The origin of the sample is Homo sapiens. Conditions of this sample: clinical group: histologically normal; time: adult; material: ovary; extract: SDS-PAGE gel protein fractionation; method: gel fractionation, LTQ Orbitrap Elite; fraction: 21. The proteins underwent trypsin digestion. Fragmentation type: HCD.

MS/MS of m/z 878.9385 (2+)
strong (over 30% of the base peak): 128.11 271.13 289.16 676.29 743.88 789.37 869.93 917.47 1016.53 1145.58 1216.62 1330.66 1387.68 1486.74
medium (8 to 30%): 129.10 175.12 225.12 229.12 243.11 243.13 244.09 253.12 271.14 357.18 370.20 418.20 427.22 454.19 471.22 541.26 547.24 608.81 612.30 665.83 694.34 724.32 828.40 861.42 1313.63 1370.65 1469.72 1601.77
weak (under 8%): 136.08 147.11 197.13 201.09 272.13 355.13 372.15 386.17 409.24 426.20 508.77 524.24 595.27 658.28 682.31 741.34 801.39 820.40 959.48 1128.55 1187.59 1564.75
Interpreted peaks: 175.12 (y1) | 289.16 (y2) | 418.20 (y3) | 547.24 (y4) | 676.29 (y5) | 789.37 (y6) | 917.47 (y7) | 1016.53 (y8) | 508.77 (y8++) | 1145.58 (y9) | 1216.62 (y10) | 608.81 (y10++) | 1330.66 (y11) | 665.83 (y11++) | 1387.68 (y12) | 694.34 (y12++) | 1486.74 (y13) | 743.88 (y13++) | 1601.77 (y14) | 801.39 (y14++) | 271.13 (b2) | 370.20 (b3) | 427.22 (b4) | 541.26 (b5) | 612.30 (b6) | 741.34 (b7) | 272.13 (y2-NH3) | 658.28 (y5-H2O) | 1128.55 (y9-NH3) | 1313.63 (y11-NH3) | 1370.65 (y12-NH3) | 1469.72 (y13-NH3) | 253.12 (b2-H2O) | 524.24 (b5-NH3) | 595.27 (b6-NH3) | 724.32 (b7-NH3) | 1564.75 (b14-H2O) | 128.11 (a1) | 243.13 (a2) | 869.93 (precursor-H2O++) | 201.09 (int(AE)) | 229.12 (int(EV)) | 243.11 (int(GNA)) | 244.09 (int(EN)) | 271.14 (int(VGN)) | 372.15 (int(GNAE)) | 386.17 (int(DVGN))
Likeliest peptide: [+42.0106]-LDVGNAEVKLEEENR 99%
Chemical formula: C73H121N21O29
Calculated mass: 1755.8639 Da
Matched intensity: 89%
Neutral mass: 1755.862 Da